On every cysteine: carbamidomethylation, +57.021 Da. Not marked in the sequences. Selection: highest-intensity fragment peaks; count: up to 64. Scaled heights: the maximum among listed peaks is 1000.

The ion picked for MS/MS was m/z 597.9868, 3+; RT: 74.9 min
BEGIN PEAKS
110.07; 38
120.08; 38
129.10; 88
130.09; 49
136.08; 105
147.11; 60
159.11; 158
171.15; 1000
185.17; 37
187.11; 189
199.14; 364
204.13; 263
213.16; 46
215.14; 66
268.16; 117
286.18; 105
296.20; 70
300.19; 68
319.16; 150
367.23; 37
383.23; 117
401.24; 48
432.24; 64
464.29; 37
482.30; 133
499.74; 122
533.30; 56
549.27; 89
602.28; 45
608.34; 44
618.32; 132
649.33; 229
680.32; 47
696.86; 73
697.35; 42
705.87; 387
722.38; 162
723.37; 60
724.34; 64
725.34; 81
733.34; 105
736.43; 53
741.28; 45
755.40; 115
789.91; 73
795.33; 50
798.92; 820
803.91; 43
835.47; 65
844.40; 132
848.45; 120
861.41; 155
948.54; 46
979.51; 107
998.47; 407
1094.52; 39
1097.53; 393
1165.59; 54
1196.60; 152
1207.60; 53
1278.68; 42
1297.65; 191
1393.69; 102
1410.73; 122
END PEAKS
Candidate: TK[+43.0058]EEALELINGYIQK - 25% or [+43.0058]-TKEEALELINGYIQK - 10%
The fragments leave the site open.
Peak labels (best match):
129.10: y1-H2O
130.09: y1-NH3
136.08: imm(Y)
147.11: y1
533.30: y4-H2O
602.28: b5
608.34: y5
697.35: b6-H2O
722.38: y6
835.47: y7
844.40: b7
948.54: y8

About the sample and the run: Species of origin: Homo sapiens. Proteomic analysis of colon biopsy tissue from ulcerative colitis patients, comparing responders and non-responders to infliximab, and severe versus mild disease without infliximab history. The aim is to identify candidate drug targets and predictors of non-response to infliximab. Sample conditions: material: colon biopsy tissue; clinical group: severe ulcerative colitis; treatment: none (no infliximab history). Digestion enzyme: trypsin. The fragmentation method was HCD, and the measurements were made on Orbitrap Exploris 480.